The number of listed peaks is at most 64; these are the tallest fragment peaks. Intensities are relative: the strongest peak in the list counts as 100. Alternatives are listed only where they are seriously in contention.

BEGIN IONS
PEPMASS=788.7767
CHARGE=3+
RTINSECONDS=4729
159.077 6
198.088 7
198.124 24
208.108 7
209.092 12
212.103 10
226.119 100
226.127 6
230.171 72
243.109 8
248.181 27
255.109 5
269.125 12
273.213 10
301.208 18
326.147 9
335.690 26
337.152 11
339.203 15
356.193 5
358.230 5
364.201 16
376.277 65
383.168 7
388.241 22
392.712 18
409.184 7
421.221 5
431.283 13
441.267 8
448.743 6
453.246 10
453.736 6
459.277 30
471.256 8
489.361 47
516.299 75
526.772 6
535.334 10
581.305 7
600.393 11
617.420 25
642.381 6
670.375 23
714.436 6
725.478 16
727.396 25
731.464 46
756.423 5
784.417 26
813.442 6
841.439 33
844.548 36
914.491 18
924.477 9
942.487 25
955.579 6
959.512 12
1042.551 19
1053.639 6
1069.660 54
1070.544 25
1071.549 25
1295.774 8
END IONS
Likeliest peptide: [+229.1629]-ASAGPGGGGTQPQPQLNQLK[+229.1629]
Estimated probability: 99%
Also possible: nothing close
Chemical formula: C96[13C]8H172N28[15N]2O32; Calculated monoisotopic mass: 2363.2963 Da; Matched intensity: 82%; Bond coverage: 16 of 19; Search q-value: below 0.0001; Protein's organism: Mus musculus; Order taken from the database: P5-G6, P12-Q13, P14-Q15
Peak identities:
- 159.077: int. SA
- 198.124: int. QP-CO
- 212.103: int. GPG
- 226.119: int. QP
- 230.171: tag ion
- 243.109: int. NQ
- 269.125: int. GPGG
- 273.213: a1+
- 301.208: b1+
- 326.147: int. PGGGG
- 339.203: int. PQL
- 356.193: int. QLN
- 376.277: y1+
- 388.241: b2+
- 431.283: a3+
- 441.267: b3-H2O+
- 453.246: int. PQLN
- 459.277: b3+
- 489.361: y2+
- 516.299: b4+
- 535.334: y7++
- 581.305: int. PQLNQ
- 600.393: y3-NH3+
- 617.420: y3+
- 642.381: a6+
- 670.375: b6+
- 714.436: y4-NH3+
- 727.396: b7+
- 731.464: y4+
- 756.423: a8+
- 784.417: b8+
- 813.442: a9+
- 841.439: b9+
- 844.548: y5+
- 914.491: a10+
- 924.477: b10-H2O+
- 942.487: b10+
- 955.579: y6-NH3+
- 1042.551: a11+
- 1069.660: y7+
- 1070.544: b11+
- 1071.549: b11+ M+1

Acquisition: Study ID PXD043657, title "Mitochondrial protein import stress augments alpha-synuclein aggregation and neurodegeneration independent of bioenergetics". Species of origin: Mus musculus. The proteins had been digested by trypsin. Instrument | Orbitrap Fusion Lumos.